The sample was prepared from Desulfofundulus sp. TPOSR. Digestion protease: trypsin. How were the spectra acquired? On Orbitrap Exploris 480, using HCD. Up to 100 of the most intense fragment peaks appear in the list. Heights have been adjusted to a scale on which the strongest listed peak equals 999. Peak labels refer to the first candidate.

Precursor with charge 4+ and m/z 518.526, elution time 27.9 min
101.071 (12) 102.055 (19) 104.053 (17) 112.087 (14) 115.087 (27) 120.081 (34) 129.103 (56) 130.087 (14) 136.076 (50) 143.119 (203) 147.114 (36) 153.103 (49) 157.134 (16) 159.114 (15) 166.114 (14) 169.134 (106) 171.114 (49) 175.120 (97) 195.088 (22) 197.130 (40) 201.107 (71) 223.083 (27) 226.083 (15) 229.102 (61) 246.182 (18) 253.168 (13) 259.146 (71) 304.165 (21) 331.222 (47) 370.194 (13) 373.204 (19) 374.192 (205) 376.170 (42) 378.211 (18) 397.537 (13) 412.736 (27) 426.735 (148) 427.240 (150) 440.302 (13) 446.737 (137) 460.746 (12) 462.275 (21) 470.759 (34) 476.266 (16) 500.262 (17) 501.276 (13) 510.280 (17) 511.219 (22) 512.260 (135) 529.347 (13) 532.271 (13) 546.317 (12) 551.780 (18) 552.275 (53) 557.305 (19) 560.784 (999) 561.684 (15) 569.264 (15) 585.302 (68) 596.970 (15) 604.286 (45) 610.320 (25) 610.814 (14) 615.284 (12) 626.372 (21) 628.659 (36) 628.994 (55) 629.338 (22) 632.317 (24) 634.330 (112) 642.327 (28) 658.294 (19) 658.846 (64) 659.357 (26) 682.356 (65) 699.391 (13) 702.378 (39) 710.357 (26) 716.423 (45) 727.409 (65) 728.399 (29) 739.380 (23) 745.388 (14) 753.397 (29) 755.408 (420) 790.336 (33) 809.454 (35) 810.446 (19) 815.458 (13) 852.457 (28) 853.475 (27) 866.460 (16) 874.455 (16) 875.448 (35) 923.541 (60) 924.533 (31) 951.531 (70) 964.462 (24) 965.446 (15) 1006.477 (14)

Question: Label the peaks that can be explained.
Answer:
* 175.120 = y1 +R
* 331.222 = y2 +R
* 166.114 = y2 2+
* 259.146 = y4 2+ +GE
* 632.317 = y5 +D
* 373.204 = y6 2+ +I
* 446.737 = y7 2+ +F
* 512.260 = y8 2+ +M
* 560.784 = y9 2+ +P
* 374.192 = y9 3+
* 610.320 = y10 2+ +V
* 658.846 = y11 2+ +P
* 634.330 = y16 3+
* 171.114 = b2 +GI
* 440.302 = b4 +LR
* 626.372 = b6 +EG
* 755.408 = b7 +E
* 378.211 = b7 2+
* 852.457 = b8 +P
* 426.735 = b8 2+
* 951.531 = b9 +V
* 476.266 = b9 2+
* 500.262 = y4-NH3
* 615.284 = y5-NH3
* 874.455 = y7-H2O
* 875.448 = y7-NH3
* 1006.477 = y8-NH3
* 551.780 = y9-H2O 2+
* 552.275 = y9-NH3 2+
* 153.103 = b2-H2O
* 143.119 = a2
* 727.409 = a7
* 923.541 = a9
* 169.134 = int(PV-CO)
* 197.130 = int(PV)
* 201.107 = int(PM-CO)
* 229.102 = int(PM)
* 376.170 = int(PMF)
* 604.286 = int(PMFID)
* 102.055 = Imm-E
* 104.053 = Imm-M
* 112.087 = Imm-R-NH3
* 120.081 = Imm-F
* 427.240 = b8 2+ 13C

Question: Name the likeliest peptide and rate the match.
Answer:
* GILREGEPVPMFIDGERR, almost certain, 99%